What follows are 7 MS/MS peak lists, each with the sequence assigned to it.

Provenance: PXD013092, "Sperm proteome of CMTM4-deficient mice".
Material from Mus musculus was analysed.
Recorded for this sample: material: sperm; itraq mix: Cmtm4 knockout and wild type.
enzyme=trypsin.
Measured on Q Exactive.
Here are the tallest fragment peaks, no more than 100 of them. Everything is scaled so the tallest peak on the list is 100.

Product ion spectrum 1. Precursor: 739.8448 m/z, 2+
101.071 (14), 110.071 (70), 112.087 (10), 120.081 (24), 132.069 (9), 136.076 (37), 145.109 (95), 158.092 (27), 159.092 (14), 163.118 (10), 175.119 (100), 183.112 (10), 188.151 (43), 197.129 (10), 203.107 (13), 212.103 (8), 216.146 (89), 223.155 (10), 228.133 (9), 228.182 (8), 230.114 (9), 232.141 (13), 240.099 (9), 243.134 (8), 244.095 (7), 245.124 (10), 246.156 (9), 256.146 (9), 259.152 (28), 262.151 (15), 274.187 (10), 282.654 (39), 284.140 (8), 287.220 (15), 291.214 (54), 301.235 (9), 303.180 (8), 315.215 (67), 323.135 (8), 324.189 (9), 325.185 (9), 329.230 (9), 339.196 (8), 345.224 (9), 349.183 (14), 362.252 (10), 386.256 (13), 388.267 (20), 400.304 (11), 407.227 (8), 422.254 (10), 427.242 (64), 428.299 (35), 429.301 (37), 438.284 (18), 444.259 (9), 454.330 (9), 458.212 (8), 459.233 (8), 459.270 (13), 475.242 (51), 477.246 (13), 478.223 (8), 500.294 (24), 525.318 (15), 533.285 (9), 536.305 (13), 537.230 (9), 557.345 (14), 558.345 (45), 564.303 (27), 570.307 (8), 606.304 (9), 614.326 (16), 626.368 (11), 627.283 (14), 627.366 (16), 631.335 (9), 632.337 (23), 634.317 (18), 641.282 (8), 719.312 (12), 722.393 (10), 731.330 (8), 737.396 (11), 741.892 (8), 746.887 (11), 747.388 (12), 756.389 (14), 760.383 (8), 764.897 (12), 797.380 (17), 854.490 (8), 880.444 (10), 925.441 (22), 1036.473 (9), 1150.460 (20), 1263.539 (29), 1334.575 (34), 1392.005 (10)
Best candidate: (+144.10)-ALGNMEEDNWR (confidence 0.99)
PTMs: an iTRAQ 4-plex tag on the N-terminus
Calculated mass: 1477.6742 Da
Mass error: +0.6 ppm
Explained intensity: 30%
Bonds covered: 8 of 10
What each peak is: imm R-NH3 = 112.087, tag ion = 145.109, y1-NH3+ = 158.092, imm W = 159.092, y1+ = 175.119, a1+ = 188.151, b1+ = 216.146, a2+ = 301.235, b2+ = 329.230, b3+ = 386.256, y3-NH3+ = 458.212, y3+ = 475.242, b4+ = 500.294, b5+ = 631.335, y5+ = 719.312, prec-NH3++ = 731.330, b6+ = 760.383, y9+ = 1150.460, y10+ = 1263.539

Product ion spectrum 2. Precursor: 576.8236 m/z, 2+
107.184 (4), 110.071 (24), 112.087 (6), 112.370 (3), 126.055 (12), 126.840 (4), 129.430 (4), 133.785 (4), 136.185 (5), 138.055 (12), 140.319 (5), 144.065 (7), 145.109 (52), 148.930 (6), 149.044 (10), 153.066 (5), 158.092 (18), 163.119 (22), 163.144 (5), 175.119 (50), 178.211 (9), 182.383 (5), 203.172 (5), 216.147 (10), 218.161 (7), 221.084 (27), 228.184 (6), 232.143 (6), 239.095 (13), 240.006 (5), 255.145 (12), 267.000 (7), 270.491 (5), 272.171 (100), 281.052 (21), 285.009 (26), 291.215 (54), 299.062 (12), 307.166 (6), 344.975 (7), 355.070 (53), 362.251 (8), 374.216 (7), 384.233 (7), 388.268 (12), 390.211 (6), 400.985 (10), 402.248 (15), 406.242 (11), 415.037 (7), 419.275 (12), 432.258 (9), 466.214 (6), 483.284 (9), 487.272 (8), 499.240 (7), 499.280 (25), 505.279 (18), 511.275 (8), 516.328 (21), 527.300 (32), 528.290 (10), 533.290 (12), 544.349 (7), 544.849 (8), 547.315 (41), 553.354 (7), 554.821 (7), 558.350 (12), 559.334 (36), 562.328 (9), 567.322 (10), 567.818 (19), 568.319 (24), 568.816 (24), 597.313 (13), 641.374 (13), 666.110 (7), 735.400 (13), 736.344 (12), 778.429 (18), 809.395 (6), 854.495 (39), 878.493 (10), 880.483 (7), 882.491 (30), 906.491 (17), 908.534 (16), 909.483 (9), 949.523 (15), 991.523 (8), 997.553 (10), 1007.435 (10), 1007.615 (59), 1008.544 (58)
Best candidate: (+144.10)-TQHIQQPR at M+1 (confidence 0.99)
PTMs: an iTRAQ 4-plex tag on the N-terminus
Calculated mass: 1150.6329 Da
Explained intensity: 25%
Bonds covered: 6 of 7
What each peak is: imm H = 110.071, imm R-NH3 = 112.087, tag ion = 145.109, y1-NH3+ = 158.092, y1+ = 175.119, a1+ = 218.161, y2-NH3+ = 255.145, y2+ = 272.171, b2+ = 374.216, a3+ = 483.284, b3+ = 511.275, y4+ = 528.290, prec-H2O++ = 567.322, y5+ = 641.374, y6+ = 778.429, b6+ = 880.483, y7+ = 906.491

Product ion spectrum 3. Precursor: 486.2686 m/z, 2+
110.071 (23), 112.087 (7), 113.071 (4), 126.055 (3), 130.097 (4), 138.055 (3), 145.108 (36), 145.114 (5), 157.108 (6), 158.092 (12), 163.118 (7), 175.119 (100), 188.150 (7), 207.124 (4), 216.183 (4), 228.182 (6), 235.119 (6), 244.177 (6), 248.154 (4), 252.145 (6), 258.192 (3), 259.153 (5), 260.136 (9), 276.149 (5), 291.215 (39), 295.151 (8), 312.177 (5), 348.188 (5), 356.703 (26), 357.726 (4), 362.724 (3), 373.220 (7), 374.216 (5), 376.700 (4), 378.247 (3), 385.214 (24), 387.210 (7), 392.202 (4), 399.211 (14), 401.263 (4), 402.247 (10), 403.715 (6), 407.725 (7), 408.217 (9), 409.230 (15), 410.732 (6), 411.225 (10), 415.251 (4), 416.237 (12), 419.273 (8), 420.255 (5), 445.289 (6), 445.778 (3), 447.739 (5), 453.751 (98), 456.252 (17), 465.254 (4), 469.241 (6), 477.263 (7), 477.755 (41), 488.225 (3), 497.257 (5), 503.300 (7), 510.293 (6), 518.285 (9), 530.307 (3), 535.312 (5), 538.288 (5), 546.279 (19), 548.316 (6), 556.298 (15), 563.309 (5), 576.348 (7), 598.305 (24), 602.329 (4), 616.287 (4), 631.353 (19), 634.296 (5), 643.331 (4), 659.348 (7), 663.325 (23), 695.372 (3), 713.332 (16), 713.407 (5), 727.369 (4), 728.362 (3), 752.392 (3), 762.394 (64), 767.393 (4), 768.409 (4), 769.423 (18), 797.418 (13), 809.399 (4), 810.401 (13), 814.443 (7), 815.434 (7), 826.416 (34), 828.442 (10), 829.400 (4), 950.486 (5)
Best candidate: (+144.10)-LDTGAGHR at M+1 (confidence 0.90)
PTMs: an iTRAQ 4-plex tag on the N-terminus
Calculated mass: 969.5114 Da
Explained intensity: 27%
Bonds covered: 6 of 7
What each peak is: imm H = 110.071, imm R-NH3 = 112.087, tag ion = 145.108, y1-H2O+ = 157.108, y1-NH3+ = 158.092, y1+ = 175.119, b1+ = 258.192, y2-NH3+ = 295.151, y2+ = 312.177, b2+ = 373.220, b3-H2O+ = 456.252, y5+ = 497.257, y6+ = 598.305, b5+ = 602.329, a6+ = 631.353, b6+ = 659.348, y7+ = 713.332

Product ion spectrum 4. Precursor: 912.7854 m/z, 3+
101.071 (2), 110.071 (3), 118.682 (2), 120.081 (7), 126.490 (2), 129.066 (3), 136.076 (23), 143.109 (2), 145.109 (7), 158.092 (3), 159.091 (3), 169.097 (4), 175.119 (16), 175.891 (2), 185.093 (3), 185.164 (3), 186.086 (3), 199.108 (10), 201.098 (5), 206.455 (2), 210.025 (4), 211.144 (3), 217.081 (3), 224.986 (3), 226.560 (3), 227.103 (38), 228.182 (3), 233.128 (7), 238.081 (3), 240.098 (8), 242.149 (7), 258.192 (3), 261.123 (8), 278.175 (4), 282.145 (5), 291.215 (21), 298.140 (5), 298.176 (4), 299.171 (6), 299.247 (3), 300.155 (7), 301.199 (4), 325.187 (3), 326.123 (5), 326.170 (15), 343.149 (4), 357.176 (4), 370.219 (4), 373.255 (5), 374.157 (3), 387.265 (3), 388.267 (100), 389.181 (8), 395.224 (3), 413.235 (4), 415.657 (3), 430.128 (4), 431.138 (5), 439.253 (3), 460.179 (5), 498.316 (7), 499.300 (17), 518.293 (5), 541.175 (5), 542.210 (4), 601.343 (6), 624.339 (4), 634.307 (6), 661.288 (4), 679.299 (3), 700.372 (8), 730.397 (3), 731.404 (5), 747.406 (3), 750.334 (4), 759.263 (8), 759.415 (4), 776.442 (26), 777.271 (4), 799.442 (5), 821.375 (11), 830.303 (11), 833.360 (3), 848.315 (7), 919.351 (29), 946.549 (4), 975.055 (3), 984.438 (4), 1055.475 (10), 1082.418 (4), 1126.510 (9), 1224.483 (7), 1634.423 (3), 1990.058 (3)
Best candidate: (+144.10)-T(+79.97)FC(+57.02)GSAAYAAPEVLQGIPYQPK(+144.10) (confidence 0.85); else (+144.10)-TFC(+57.02)GS(+79.97)AAYAAPEVLQGIPYQPK(+144.10) (confidence 0.05)
PTMs: an iTRAQ 4-plex tag on the N-terminus, phosphorylation on T1, carbamidomethylation on C3 and an iTRAQ 4-plex tag on K22
Calculated mass: 2735.3274 Da
Mass error: +2.6 ppm
Explained intensity: 68%
Bonds covered: 10 of 21
What each peak is, taking the likeliest candidate: imm Q = 101.071, imm F = 120.081, imm Y = 136.076, tag ion = 145.109, internal QG-CO = 158.092, internal AP = 169.097, internal QG = 186.086, internal PE-CO = 199.108, internal IP = 211.144, internal PE = 227.103, internal PY-CO = 233.128, internal LQ = 242.149, internal PY = 261.123, y1+ = 291.215, internal APE = 298.140, internal LQG = 299.171, b1+ = 326.123, internal PEV = 326.170, y2+ = 388.267, internal PYQ = 389.181, internal PEVL = 439.253, y3-H2O+ = 498.316, y3-NH3+ = 499.300, internal PEVLQG = 624.339, b5-H3PO4+ = 679.299, b6-H3PO4+ = 750.334, b5-H2O+ = 759.263, y5-NH3+ = 759.415, y5+ = 776.442, b5+ = 777.271, b7-H3PO4+ = 821.375, b6-H2O+ = 830.303, b6+ = 848.315, b7+ = 919.351, y7+ = 946.549, b8-H3PO4+ = 984.438, b9-H3PO4+ = 1055.475, b8+ = 1082.418, b10-H3PO4+ = 1126.510, b10+ = 1224.483

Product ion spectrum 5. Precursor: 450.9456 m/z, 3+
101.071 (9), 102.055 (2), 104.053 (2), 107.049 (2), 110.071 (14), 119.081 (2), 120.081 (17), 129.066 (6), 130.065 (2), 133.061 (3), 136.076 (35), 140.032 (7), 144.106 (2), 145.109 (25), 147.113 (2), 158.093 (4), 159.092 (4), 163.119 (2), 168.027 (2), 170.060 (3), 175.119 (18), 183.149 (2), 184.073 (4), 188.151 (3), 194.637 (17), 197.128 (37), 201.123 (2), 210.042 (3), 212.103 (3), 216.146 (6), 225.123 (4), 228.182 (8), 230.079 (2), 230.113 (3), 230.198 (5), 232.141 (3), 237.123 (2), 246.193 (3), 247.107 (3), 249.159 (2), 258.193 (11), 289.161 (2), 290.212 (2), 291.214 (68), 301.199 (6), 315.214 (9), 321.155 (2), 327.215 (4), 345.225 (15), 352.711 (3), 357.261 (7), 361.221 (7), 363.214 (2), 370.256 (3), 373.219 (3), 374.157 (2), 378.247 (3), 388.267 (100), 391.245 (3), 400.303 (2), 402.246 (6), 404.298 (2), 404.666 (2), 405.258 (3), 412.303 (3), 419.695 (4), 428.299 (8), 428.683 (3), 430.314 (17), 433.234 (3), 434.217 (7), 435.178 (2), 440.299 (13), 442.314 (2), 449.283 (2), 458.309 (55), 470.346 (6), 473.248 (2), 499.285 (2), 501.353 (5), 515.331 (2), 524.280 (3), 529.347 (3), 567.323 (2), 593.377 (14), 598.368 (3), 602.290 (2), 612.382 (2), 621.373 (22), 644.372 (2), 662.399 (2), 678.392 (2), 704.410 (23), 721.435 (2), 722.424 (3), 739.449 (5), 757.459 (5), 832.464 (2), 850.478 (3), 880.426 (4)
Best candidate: (+144.10)-LSLYTQLPK(+144.10) (confidence 0.99)
PTMs: an iTRAQ 4-plex tag on the N-terminus and an iTRAQ 4-plex tag on K9
Calculated mass: 1349.8162 Da
Mass error: -0.9 ppm
Explained intensity: 59%
Bonds covered: 8 of 8
What each peak is: imm Q = 101.071, imm Y = 136.076, tag ion = 145.109, y2++ = 194.637, internal SL = 201.123, internal TQ-H2O = 212.103, internal TQ = 230.113, a1+ = 230.198, b1+ = 258.193, y1+ = 291.214, b2-H2O+ = 327.215, b2+ = 345.225, y2-H2O+ = 370.256, y2+ = 388.267, a3+ = 430.314, b3-H2O+ = 440.299, b3+ = 458.309, y3+ = 501.353, a4+ = 593.377, y4-NH3+ = 612.382, b4+ = 621.373, b5-H2O+ = 704.410, b5+ = 722.424, b6-H2O+ = 832.464, b6+ = 850.478

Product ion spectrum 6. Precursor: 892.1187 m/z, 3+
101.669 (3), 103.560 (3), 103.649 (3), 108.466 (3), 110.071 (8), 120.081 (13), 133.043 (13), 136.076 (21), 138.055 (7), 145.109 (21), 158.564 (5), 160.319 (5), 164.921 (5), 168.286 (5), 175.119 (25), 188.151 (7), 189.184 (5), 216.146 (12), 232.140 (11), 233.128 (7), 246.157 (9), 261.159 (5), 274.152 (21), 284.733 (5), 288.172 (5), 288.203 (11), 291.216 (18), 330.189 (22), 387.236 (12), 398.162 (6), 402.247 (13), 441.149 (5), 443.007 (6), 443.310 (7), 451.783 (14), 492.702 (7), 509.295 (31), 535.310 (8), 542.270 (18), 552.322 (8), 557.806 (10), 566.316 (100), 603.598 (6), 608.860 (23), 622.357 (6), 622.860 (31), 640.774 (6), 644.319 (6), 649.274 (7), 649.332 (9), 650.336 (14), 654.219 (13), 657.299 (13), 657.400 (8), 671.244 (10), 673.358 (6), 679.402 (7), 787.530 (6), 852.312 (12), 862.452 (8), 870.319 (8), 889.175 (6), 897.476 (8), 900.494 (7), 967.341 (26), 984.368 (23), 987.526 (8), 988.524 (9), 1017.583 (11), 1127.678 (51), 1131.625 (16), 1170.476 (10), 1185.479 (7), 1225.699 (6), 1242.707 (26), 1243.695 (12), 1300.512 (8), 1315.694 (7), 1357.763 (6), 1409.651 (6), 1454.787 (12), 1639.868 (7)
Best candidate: (+144.10)-SLGLK(+144.10)DDNIIFSVPTDQC(+57.02)IDN + a sodium ion in place of a proton (+21.982 Da) (site open) (confidence 0.90)
What each peak is: imm F = 120.081, imm C(cam) = 133.043, tag ion = 145.109, b1+ = 232.140, b3+ = 402.247, internal GLK(+144.10) = 443.310, b6++ = 451.783, b7++ = 509.295, b8-NH3++ = 557.806, b8++ = 566.316, b9++ = 622.860, y5-NH3+ = 654.219, y5+ = 671.244, b10++ = 679.402, b5+ = 787.530, y8-NH3+ = 967.341, y8+ = 984.368, b7+ = 1017.583, b8+ = 1131.625, y10+ = 1170.476, y11-NH3+ = 1300.512

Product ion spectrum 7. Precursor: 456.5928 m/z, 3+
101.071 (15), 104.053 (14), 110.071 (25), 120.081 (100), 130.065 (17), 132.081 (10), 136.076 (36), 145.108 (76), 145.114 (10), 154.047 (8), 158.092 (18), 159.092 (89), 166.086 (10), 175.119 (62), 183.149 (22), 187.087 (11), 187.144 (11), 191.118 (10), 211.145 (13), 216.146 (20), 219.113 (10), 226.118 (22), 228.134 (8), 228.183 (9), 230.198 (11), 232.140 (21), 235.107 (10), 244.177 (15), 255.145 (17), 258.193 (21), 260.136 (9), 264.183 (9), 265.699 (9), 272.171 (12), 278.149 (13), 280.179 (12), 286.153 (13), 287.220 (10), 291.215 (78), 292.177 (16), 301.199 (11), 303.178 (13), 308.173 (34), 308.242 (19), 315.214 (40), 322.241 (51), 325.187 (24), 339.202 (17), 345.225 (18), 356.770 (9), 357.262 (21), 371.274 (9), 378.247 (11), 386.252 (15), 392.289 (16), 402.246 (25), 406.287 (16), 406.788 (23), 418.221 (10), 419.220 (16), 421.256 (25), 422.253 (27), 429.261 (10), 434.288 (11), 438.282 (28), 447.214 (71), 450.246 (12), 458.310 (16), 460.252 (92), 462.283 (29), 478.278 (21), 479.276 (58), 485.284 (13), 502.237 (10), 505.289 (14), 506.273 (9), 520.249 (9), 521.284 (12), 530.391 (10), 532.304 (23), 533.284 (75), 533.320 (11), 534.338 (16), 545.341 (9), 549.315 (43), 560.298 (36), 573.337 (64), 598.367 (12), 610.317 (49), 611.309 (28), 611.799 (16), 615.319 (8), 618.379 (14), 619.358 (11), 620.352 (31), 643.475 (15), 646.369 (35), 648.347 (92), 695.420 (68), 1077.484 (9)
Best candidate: (+144.10)-AVFADVAFVQR at M+1 (confidence 0.99)
PTMs: an iTRAQ 4-plex tag on the N-terminus
Calculated mass: 1365.7527 Da
Explained intensity: 25%
Bonds covered: 10 of 10
What each peak is: imm Q = 101.071, imm F = 120.081, tag ion = 145.108, y1-NH3+ = 158.092, y1+ = 175.119, b1+ = 216.146, y2-NH3+ = 286.153, a2+ = 287.220, y2+ = 303.178, b2+ = 315.214, y3+ = 402.246, a3+ = 434.288, b3+ = 462.283, b4+ = 533.320, y4+ = 549.315, y5+ = 620.352, b5+ = 648.347